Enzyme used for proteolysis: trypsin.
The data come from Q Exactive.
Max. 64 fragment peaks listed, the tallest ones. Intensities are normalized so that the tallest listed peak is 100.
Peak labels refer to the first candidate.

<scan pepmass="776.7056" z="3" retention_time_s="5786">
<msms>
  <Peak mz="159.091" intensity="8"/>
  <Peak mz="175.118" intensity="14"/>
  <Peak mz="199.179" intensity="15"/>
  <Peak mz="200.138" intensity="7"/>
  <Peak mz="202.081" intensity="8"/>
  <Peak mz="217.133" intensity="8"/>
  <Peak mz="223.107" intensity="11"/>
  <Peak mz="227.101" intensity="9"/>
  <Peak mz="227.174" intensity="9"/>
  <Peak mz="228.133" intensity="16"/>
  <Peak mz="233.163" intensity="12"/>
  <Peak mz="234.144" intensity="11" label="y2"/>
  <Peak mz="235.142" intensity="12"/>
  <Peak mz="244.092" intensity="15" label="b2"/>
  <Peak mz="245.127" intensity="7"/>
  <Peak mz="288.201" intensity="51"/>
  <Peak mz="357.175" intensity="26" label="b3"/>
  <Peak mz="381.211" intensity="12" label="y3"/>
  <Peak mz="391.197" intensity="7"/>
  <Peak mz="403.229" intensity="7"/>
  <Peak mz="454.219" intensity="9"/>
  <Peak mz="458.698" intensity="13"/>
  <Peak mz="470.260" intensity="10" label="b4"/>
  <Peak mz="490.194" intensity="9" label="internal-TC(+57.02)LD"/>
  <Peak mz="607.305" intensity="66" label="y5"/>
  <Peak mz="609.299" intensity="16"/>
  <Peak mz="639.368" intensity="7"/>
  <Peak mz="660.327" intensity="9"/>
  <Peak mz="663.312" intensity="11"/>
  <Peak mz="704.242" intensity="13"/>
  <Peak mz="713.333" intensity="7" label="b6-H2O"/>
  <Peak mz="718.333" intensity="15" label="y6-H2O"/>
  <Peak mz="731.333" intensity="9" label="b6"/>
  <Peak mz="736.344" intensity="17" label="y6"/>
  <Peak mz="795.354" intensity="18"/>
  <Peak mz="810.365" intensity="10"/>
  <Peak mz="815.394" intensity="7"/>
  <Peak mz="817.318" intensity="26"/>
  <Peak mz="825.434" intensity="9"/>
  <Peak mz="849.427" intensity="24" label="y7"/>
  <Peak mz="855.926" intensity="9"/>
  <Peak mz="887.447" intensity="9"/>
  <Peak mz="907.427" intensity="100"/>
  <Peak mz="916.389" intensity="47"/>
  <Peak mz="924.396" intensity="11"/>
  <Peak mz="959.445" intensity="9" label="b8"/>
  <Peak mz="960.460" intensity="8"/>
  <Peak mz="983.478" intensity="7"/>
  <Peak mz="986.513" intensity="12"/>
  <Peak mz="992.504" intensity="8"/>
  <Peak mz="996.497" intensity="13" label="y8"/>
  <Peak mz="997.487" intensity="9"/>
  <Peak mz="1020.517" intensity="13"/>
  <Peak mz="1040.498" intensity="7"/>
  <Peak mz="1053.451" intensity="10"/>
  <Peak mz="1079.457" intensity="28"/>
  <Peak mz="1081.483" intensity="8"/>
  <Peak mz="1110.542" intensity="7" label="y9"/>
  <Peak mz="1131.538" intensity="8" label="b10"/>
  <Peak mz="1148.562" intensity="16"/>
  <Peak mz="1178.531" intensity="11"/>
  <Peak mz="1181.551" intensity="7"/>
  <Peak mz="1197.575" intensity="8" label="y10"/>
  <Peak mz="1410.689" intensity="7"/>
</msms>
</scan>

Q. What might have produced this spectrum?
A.
- QDLITC(+57.02)LDTASNFLEPEFSK (99%)

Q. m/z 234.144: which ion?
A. Ion: y2. m/z: 234.144. Corresponds to the last 2 residues (SK), charge 1+.

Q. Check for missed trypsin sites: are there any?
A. Zero.

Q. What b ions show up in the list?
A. b2, b3, b4, b6, b8 and b10.